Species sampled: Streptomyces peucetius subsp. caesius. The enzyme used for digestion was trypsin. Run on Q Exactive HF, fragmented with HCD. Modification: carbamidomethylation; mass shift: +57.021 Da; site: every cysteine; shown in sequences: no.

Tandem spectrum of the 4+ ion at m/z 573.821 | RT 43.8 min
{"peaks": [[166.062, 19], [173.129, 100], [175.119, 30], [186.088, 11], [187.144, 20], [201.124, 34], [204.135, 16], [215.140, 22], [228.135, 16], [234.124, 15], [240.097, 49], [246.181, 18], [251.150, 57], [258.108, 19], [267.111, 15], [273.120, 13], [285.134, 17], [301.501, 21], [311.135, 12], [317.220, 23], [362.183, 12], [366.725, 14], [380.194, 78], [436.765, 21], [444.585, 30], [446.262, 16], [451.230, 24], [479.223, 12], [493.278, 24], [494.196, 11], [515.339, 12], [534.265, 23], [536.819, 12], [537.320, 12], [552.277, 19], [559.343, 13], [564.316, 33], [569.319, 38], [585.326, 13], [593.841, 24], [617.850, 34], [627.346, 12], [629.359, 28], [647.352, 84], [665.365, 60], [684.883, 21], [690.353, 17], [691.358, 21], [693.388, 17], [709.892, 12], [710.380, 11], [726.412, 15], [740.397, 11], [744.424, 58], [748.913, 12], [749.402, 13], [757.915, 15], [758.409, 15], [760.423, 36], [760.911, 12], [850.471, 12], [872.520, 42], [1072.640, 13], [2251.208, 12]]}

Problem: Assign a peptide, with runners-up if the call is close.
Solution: IHEIATIEQANSIKGQLEAVK
Assignment confidence: confident

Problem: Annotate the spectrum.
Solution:
internal-SI-CO: 173.129
internal-AN: 186.088
internal-TI-CO: 187.144
internal-SI: 201.124
internal-TI: 215.140
internal-EQ-H2O: 240.097
y2: 246.181
b2: 251.150
internal-EQ: 258.108
internal-HE: 267.111
internal-ANS: 273.120
y3: 317.220
b3-H2O: 362.183
b3: 380.194
y8(2+): 436.765
y4: 446.262
internal-HEIA: 451.230
b4: 493.278
y10(2+): 536.819
y10(2+) 13C: 537.320
y5: 559.343
b5: 564.316
parent-H2O(4+): 569.319
y11-NH3(2+): 585.326
y11(2+): 593.841
y12(2+): 629.359
b6-H2O: 647.352
b6: 665.365
y13-NH3(2+): 684.883
y13(2+): 693.388
y7-H2O: 726.412
y7: 744.424
y14-H2O(2+): 748.913
y14-NH3(2+): 749.402
y14(2+): 757.915
b7-H2O: 760.423
y8: 872.520
y10: 1072.640

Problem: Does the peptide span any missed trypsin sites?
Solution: Yes, 1; the enzyme did not cut after K14.

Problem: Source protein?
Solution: Large ribosomal subunit protein bL9 (rplI, A0ABY6IBA9), residues 56 to 76.

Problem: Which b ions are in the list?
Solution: b2, b3, b4, b5 and b6.

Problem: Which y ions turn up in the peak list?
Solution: y2, y3, y4, y5, y7, y8, y10, y11, y12, y13 and y14.